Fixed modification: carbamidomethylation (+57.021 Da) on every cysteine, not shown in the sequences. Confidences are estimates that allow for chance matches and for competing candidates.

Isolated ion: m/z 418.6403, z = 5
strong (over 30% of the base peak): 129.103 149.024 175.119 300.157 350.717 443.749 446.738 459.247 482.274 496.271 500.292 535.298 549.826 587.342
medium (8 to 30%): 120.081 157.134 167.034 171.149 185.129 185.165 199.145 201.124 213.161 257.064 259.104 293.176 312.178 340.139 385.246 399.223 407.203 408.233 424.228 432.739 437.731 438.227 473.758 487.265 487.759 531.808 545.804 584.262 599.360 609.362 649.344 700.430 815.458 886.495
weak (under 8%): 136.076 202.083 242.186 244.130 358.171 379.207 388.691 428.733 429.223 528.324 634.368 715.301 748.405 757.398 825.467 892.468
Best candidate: RSYKNSGVVVLADLKFHR
Est. probability: 0.99
Molecular formula: C94H153N29O25 | Share of listed intensity explained: 72% | Source protein: Copine-7 (CPNE7, Q9UBL6) | Protein positions: 350-367 | Species: Homo sapiens | Measured neutral mass: 2088.165 Da | Stretches of unproven order: R1-Y3, S6-V8
Peak assignments: {"120.081": "Imm-F", "136.076": "Imm-Y", "157.134": "internal LA-CO", "171.149": "internal VV-CO", "175.119": "y1", "185.129": "internal LA", "185.165": "internal VL-CO", "199.145": "internal VV", "202.083": "internal NS", "213.161": "internal VL", "242.186": "internal LK", "244.130": "internal SGV", "259.104": "internal NSG", "300.157": "internal LAD", "312.178": "y2", "350.717": "y5 2+", "358.171": "internal NSGV", "379.207": "a3", "388.691": "b7-NH3 2+", "399.223": "y6-H2O 2+", "407.203": "b3", "408.233": "y6 2+", "437.731": "b8-H2O 2+", "438.227": "b8-NH3 2+", "443.749": "y7 2+", "446.738": "b8 2+", "459.247": "y3", "487.265": "b9-H2O 2+", "487.759": "b9-NH3 2+", "496.271": "b9 2+", "500.292": "y8 2+", "535.298": "b4", "545.804": "b10 2+", "549.826": "y9 2+", "587.342": "y4", "599.360": "y10 2+", "649.344": "b5", "700.430": "y5", "815.458": "y6", "886.495": "y7", "892.468": "b8"}

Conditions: The origin of the sample is Homo sapiens. Digest: trypsin. The data were collected using HCD fragmentation.